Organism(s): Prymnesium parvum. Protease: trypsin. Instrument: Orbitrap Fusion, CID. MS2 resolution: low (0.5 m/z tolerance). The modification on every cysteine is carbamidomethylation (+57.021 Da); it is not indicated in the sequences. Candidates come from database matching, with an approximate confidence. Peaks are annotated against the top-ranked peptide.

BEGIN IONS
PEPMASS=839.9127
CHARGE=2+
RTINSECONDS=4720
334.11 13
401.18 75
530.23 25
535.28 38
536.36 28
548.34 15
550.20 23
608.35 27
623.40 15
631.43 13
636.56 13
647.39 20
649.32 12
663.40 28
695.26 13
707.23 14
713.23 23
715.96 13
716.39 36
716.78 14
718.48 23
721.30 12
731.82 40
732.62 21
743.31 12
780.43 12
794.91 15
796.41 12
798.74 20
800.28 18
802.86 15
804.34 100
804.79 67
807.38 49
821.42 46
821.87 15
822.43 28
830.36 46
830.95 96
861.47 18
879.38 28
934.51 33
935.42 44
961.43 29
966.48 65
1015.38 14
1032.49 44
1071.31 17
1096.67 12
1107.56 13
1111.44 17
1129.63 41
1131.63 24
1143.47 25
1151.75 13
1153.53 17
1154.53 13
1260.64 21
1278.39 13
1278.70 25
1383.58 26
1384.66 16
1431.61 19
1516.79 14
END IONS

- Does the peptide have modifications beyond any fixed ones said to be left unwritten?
  No modification to report.

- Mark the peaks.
  401.18 [y3], 530.23 [y4], 548.34 [b5], 631.43 [y5], 647.39 [b6], 718.48 [b7], 830.95 [parent-H2O²⁺], 961.43 [y8], 1015.38 [y9-NH3], 1032.49 [y9], 1131.63 [y10 or b11-H2O], 1260.64 [b12-H2O], 1278.70 [b12]

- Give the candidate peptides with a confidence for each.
  YSLALVADQSTEPER - 99%

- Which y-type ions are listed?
  y3, y4, y5, y8 and y9.